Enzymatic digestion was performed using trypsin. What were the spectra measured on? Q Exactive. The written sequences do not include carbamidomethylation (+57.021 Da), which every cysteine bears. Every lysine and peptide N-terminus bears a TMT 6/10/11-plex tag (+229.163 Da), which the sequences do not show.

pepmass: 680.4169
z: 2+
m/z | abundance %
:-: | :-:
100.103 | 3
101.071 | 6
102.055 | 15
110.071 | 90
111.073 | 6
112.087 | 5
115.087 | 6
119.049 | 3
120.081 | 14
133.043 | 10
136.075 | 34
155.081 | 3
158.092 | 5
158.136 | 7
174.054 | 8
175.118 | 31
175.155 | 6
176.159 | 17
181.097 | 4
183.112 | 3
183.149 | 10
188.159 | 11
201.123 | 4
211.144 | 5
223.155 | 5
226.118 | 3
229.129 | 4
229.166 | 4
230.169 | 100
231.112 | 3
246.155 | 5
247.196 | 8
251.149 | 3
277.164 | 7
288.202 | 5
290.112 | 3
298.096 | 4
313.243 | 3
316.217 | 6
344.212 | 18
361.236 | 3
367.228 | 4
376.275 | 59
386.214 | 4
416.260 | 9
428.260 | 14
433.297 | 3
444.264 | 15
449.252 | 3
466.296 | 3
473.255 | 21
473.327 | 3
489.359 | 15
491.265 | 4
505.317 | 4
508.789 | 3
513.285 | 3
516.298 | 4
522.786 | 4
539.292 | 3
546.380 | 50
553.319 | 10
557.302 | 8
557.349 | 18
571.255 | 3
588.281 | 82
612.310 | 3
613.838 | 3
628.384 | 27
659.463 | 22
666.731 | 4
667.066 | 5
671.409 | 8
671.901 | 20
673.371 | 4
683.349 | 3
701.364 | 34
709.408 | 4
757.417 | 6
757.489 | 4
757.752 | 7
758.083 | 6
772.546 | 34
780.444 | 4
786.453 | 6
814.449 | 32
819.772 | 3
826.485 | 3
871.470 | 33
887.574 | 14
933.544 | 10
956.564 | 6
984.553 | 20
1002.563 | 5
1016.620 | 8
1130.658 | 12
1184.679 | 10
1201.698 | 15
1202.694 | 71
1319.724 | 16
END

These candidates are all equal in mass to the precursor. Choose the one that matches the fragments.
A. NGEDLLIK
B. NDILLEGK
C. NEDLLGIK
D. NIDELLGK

Option C. Count of matched b and y ions: 6 for A, 5 for B, 14 for C and 9 for D.

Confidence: 99%
What each peak is: 102.06 imm(E), 230.17 cleaved tag, 316.22 a1, 344.21 b1, 376.28 y1, 473.26 b2, 489.36 y2, 546.38 y3, 571.26 b3-NH3, 588.28 b3, 659.46 y4, 671.41 precursor-H2O²⁺, 671.90 precursor-NH3²⁺, 673.37 a4, 683.35 b4-H2O, 701.36 b4, 772.55 y5, 786.45 a5, 814.45 b5, 871.47 b6, 887.57 y6, 956.56 a7, 984.55 b7, 1016.62 y7